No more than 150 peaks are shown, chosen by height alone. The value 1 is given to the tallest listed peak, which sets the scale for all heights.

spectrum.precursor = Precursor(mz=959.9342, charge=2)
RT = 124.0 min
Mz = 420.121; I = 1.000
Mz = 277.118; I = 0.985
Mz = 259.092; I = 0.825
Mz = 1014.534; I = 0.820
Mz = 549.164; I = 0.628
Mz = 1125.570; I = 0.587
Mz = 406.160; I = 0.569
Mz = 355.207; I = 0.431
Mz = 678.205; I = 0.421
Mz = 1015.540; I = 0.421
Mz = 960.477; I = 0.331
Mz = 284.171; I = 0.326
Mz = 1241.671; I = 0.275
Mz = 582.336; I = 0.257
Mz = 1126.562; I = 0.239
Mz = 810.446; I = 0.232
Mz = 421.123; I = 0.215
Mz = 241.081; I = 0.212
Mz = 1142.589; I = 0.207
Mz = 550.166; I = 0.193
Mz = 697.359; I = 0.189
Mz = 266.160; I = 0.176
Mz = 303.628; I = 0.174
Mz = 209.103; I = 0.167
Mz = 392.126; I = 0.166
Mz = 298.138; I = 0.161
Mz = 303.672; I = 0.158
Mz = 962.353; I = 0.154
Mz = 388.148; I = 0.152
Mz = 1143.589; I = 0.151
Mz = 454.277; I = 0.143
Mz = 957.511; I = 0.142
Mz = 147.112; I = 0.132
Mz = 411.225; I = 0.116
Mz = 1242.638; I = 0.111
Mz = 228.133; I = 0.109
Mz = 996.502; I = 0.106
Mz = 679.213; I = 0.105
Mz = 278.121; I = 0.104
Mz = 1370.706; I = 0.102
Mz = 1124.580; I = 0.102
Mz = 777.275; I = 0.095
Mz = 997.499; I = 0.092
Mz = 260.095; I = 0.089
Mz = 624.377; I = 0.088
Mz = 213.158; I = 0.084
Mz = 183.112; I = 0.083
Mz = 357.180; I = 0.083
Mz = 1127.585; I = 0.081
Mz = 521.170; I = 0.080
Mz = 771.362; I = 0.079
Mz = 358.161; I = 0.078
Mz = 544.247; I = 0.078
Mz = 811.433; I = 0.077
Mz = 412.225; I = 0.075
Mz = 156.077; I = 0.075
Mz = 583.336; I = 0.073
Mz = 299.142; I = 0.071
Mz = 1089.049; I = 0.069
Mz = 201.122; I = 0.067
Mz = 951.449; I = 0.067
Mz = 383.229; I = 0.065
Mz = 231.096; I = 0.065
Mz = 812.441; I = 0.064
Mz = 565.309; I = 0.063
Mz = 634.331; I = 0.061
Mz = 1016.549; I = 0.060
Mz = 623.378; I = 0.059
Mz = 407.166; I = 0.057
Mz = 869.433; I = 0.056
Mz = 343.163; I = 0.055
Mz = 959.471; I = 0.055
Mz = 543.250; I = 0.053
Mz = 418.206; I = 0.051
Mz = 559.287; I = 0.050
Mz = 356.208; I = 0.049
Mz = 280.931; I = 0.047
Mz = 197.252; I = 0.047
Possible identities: {"C[Pyro-carbamidomethyl]EFEEVQGFLDQVAHK": "likely"}
Labelled peaks: 147.112 -> y1, 284.171 -> y2, 355.207 -> y3, 454.277 -> y4, 582.336 -> y5, 697.359 -> y6, 810.446 -> y7, 957.511 -> y8, 1014.534 -> y9, 1142.589 -> y10, 1241.671 -> y11, 1370.706 -> y12, 420.121 -> b3, 549.164 -> b4, 678.205 -> b5, 777.275 -> b6, 962.353 -> b8, 266.160 -> y2-H2O, 565.309 -> y5-NH3, 1124.580 -> y10-H2O, 1125.570 -> y10-NH3, 392.126 -> a3, 521.170 -> a4, 209.103 -> int. AH, 228.133 -> int. VQ, 231.096 -> int. EE-CO, 241.081 -> int. EE-H2O, 259.092 -> int. EE, 277.118 -> int. EF, 358.161 -> int. EEV, 388.148 -> int. EFE-H2O, 406.160 -> int. EFE, 260.095 -> int. EE M+1, 278.121 -> int. EF M+1, 356.208 -> y3 M+1, 407.166 -> int. EFE M+1, 421.123 -> b3 M+1, 550.166 -> b4 M+1, 583.336 -> y5 M+1, 679.213 -> b5 M+1, 1015.540 -> y9 M+1, 1016.549 -> y9 M+2, 1143.589 -> y10 M+1

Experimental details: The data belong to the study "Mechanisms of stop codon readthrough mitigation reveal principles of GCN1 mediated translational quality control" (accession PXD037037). Organisms in this study: Caenorhabditis elegans and Homo sapiens. Protease used: trypsin. Instrument and fragmentation method: Q Exactive HF, HCD.